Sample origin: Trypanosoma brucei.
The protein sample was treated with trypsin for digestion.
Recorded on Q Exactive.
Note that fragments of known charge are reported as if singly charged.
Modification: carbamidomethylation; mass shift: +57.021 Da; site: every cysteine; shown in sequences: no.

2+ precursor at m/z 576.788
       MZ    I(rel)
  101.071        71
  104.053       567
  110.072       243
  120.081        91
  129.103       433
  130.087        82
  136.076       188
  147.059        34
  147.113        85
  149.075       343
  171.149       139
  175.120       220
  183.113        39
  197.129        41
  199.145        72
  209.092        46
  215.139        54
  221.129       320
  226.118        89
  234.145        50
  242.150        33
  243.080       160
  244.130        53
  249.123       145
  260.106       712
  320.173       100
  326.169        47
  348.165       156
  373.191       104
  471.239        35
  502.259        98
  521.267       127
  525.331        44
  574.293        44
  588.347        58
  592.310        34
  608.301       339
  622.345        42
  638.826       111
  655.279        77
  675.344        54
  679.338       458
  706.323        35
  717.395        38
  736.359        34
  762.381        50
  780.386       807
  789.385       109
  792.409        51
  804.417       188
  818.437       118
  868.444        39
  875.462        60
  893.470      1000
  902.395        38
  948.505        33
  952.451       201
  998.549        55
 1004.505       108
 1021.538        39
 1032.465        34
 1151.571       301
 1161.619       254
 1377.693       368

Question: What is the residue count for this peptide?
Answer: A total of 11 residues.

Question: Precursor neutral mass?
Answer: The calculation (m/z − 1.00728) × 2 returns 1151.561 Da.

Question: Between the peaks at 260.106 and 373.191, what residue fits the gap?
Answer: The gap amounts to 113.085; the matching residue is leucine or isoleucine (L/I) at residue mass 113.084.

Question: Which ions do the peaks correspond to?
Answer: y(1) 175.120, y(5) 521.267, y(6) 608.301, y(7) 679.338, y(8) 780.386, y(9) 893.470, y(10) 1021.538, b(2) 260.106, b(3) 373.191, y(8)-H2O 762.381, y(9)-H2O 875.462, y(10)-NH3 1004.505, y(10)-H2O^2 502.259, b(2)-NH3 243.080, int. LT-H2O 197.129, int. LT 215.139, int. QL 242.150, imm(Q) 101.071, imm(M) 104.053

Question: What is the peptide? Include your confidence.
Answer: MQLTASSTTGR, near certain

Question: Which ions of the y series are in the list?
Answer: y1, y5, y6, y7, y8, y9 and y10.

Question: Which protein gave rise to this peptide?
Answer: ADP/ATP translocase (Tb07.5F10.810, Q57UM4), residues 273 to 283.